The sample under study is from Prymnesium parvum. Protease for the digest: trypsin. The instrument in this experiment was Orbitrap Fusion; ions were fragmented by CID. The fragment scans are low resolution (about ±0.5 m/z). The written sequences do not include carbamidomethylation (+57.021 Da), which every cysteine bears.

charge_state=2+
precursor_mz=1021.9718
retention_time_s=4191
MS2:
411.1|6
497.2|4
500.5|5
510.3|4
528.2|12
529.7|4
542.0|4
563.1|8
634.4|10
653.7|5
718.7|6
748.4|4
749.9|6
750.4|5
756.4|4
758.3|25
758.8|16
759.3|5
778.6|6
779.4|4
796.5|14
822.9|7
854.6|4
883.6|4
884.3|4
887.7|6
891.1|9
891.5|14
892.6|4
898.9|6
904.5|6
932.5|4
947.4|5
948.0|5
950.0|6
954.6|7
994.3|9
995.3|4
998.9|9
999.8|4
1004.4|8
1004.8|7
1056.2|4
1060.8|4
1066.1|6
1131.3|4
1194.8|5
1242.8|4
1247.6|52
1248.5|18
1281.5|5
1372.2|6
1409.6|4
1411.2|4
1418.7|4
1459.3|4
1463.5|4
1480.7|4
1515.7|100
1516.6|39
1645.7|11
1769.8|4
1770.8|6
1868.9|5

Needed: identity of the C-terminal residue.
Arginine (R)

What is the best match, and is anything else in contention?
{"GLEVEPGNPQMEQASSDVR": "99%"}

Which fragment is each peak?
| m/z | ion |
|---|---|
| 1515.7 | y14 |
| 1247.6 | y11 |
| 1516.6 | y14 isotope |
| 758.3 | y14^2+ |
| 1248.5 | y11 isotope |
| 796.5 | b8 |
| 891.5 | y8 |
| 528.2 | b5 |
| 634.4 | y6 |
| 1004.4 | b10-NH3 or y9-H2O |
| 563.1 | y5 |
| 822.9 | y15^2+ |
| 778.6 | b8-H2O |
| 1281.5 | b12 |
| 1868.9 | b18 |
| 1769.8 | b17 |
| 1409.6 | b13 |
| 892.6 | y8 isotope |
| 510.3 | b5-H2O |
| 1480.7 | b14 |
| 1418.7 | y13 |

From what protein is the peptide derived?
Uncharacterized protein (AB1Y20_005106, A0AB34J587), residues 96 to 114.

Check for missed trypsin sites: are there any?
Zero.

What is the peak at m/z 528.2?
m/z 528.2 is due to b5, that is, the first 5 residues (GLEVE), charge 1+.

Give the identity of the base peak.
The peak at m/z 1515.7 belongs to y14, i.e. the last 14 residues (PGNPQMEQASSDVR), charge 1+.